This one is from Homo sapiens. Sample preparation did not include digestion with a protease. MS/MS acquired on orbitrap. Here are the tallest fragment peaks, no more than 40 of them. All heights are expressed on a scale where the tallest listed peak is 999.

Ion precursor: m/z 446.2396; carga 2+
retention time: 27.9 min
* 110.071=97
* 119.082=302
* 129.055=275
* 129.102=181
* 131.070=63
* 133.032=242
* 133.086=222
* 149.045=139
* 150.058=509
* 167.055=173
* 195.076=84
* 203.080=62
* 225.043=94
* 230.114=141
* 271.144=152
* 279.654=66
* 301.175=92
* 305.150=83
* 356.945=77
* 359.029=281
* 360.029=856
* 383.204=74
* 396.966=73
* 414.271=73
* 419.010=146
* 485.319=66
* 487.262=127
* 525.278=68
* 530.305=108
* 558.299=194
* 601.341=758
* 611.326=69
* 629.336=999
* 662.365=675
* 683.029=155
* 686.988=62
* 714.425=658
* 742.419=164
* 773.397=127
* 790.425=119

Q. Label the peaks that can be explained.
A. 150.058 is y1; 662.365 is y6; 790.425 is y7; 230.114 is b2; 487.262 is b4; 558.299 is b5; 279.654 is b5++; 629.336 is b6; 742.419 is b7; 773.397 is y7-NH3; 271.144 is b5-NH3++; 611.326 is b6-H2O; 530.305 is a5; 601.341 is a6; 714.425 is a7

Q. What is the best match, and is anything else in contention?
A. {"TQTRAAIM": 0.99}

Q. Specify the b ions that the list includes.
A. b2, b4, b5, b6 and b7.

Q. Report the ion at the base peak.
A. m/z 629.336 is labelled b6, which refers to the first 6 residues (TQTRAA), charge 1+.

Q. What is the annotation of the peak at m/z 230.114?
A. m/z: 230.114 | Ion: b2 | Description: the first 2 residues (TQ), charge 1+

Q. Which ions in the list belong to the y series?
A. y1, y6 and y7.